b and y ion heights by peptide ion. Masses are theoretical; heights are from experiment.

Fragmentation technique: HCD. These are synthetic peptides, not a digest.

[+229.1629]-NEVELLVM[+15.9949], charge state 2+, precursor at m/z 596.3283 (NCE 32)
166.053 ... 460 (y1)
265.122 ... 300 (y2)
344.213 ... 20 (b1)
378.206 ... 20 (y3)
473.256 ... 70 (b2)
572.324 ... 100 (b3)
701.367 ... 649 (b4)
814.451 ... 999 (b5)
927.535 ... 769 (b6)
1026.603 ... 170 (b7)

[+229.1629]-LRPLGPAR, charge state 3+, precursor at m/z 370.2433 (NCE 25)
172.108 ... 80 (y3++)
175.119 ... 549 (y1)
200.619 ... 80 (y4++)
246.156 ... 40 (y2)
250.181 ... 699 (b2++)
298.708 ... 20 (b3++)
305.687 ... 180 (y6++)
343.209 ... 290 (y3)
343.254 ... 140 (b1)
355.250 ... 60 (b4++)
383.760 ... 460 (b5++)
400.230 ... 999 (y4)
432.287 ... 150 (b6++)
467.805 ... 759 (b7++)
499.355 ... 70 (b2)
513.314 ... 220 (y5)
610.367 ... 579 (y6)
766.514 ... 20 (b5)

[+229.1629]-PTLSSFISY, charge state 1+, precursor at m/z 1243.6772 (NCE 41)
269.113 ... 30 (y2)
327.223 ... 40 (b1)
428.271 ... 999 (b2)
541.355 ... 509 (b3)
628.387 ... 669 (b4)
715.419 ... 509 (b5)
862.487 ... 170 (b6)
975.571 ... 30 (b7)

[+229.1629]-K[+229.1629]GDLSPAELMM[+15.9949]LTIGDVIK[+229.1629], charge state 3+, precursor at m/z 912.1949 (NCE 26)
376.276 ... 250 (y1)
489.360 ... 250 (y2)
588.428 ... 125 (y3)
628.866 ... 250 (b8++)
685.408 ... 375 (b9++)
703.455 ... 250 (y4)
750.928 ... 375 (b10++)
760.477 ... 999 (y5)
824.446 ... 624 (b11++)
873.561 ... 375 (y6)
880.988 ... 624 (b12++)
931.512 ... 500 (b13++)
932.012 ... 500 (y15++)
974.608 ... 375 (y7)
988.054 ... 250 (b14++)
988.554 ... 250 (y16++)
1016.565 ... 125 (b15++)
1074.078 ... 125 (b16++)
1074.578 ... 125 (y18++)
1123.612 ... 125 (b17++)

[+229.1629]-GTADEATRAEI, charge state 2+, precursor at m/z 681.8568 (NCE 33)
287.192 ... 111 (b1)
388.239 ... 111 (b2)
459.276 ... 74 (b3)
516.270 ... 555 (b8++)
551.788 ... 111 (b9++)
574.303 ... 999 (b4)
616.309 ... 777 (b10++)
660.367 ... 481 (y6)
703.346 ... 370 (b5)
774.383 ... 259 (b6)
789.410 ... 740 (y7)
875.431 ... 111 (b7)
904.437 ... 37 (y8)
975.474 ... 74 (y9)
1076.522 ... 37 (y10)

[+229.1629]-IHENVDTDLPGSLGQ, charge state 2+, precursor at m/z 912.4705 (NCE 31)
147.076 ... 80 (y1)
204.098 ... 130 (y2)
317.182 ... 50 (y3)
343.254 ... 40 (b1)
404.214 ... 20 (y4)
461.235 ... 10 (y5)
480.313 ... 60 (b2)
519.775 ... 40 (b7++)
558.288 ... 729 (y6)
577.288 ... 999 (b8++)
609.356 ... 70 (b3)
633.830 ... 240 (b9++)
671.372 ... 50 (y7)
682.356 ... 40 (b10++)
710.867 ... 30 (b11++)
723.399 ... 60 (b4)
754.383 ... 20 (b12++)
822.467 ... 70 (b5)
937.494 ... 90 (b6)
1038.542 ... 20 (b7)
1153.569 ... 390 (b8)
1266.653 ... 380 (b9)
1420.727 ... 10 (b11)

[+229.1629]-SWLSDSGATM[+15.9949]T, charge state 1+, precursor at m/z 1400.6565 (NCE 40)
317.202 ... 999 (b1)
503.282 ... 669 (b2)
616.366 ... 260 (b3)
703.398 ... 120 (b4)
818.425 ... 390 (b5)
905.457 ... 80 (b6)
962.478 ... 100 (b7)
1033.515 ... 30 (b8)

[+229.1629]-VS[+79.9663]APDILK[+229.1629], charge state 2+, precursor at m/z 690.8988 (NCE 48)
329.239 ... 689 (b1)
376.276 ... 999 (y1)
489.360 ... 460 (y2)
496.237 ... 20 (b2)
602.444 ... 340 (y3)
717.471 ... 60 (y4)
814.524 ... 170 (y5)
885.561 ... 30 (y6)